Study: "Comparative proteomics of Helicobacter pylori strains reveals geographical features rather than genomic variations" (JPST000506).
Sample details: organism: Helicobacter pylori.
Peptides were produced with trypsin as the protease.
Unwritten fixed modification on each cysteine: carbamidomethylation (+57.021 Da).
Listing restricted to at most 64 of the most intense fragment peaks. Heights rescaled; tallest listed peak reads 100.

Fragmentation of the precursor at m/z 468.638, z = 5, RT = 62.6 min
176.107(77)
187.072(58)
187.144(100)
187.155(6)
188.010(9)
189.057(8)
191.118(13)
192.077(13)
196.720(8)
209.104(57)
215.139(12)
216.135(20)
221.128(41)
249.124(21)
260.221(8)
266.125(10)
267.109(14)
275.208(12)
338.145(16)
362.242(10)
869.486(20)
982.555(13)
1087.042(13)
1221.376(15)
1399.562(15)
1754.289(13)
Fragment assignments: 187.072: b2; 275.208: y2; 362.242: y3; 869.486: y7
Putative IDs:
1. DAFTIAHEFGHMIHQELSKK	0.90
Modified residues: none
Explained intensity: 17%
Cleavages seen: 4 of 19
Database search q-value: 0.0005
Neutral mass: 2338.154 Da
Residues the ladder does not order: D1-A2, F3-I13, H14-L17